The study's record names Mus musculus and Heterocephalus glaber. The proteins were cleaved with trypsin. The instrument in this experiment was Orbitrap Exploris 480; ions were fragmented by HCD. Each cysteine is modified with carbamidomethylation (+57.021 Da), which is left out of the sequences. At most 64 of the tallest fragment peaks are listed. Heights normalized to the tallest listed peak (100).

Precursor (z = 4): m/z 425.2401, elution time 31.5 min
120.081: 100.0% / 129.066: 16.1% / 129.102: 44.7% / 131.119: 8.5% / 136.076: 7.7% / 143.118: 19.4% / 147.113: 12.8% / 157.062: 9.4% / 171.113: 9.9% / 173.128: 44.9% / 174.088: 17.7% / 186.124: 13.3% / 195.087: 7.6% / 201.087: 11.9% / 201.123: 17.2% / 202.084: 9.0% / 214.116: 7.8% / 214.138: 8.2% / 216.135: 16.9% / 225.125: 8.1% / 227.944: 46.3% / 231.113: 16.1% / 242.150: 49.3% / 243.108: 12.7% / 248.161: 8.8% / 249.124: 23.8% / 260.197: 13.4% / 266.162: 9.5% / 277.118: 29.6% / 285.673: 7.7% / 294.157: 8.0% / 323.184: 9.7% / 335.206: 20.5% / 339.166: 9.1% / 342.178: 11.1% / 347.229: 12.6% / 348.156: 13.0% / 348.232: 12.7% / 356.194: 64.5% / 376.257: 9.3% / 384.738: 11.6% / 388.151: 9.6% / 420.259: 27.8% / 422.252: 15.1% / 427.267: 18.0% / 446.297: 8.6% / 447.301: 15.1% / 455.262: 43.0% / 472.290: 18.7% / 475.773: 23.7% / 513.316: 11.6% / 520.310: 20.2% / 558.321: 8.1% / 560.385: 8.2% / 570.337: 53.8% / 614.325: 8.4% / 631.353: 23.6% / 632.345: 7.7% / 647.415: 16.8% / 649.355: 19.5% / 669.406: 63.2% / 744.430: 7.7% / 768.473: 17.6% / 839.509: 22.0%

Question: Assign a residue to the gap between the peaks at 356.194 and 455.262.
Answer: The observed gap, 99.068, agrees with the residue mass of valine (V), 99.068.

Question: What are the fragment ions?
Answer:
147.11,y1 +K
248.16,y2 +T
376.26,y3 +K
513.32,y4 +H
570.34,y5 +G
285.67,y5^2+
669.41,y6 +V
335.21,y6^2+
768.47,y7 +V
384.74,y7^2+
839.51,y8 +A
420.26,y8^2+
558.32,y10^2+ +FE
242.15,b2 +IQ
356.19,b3 +N
455.26,b4 +V
129.10,y1-H2O
475.77,y9-H2O^2+
225.13,b2-NH3
339.17,b3-NH3
427.27,a4
143.12,int. AV-CO
171.11,int. AV
195.09,int. GH
201.09,int. EA
243.11,int. QN
249.12,int. FE-CO
266.16,int. HK
277.12,int. FE
294.16,int. VGH
323.18,int. GHK
342.18,int. QNV
348.16,int. FEA
422.25,int. VGHK
120.08,F immonium

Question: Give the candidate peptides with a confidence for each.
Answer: IQNVQFEAVVGHKTK - 0.99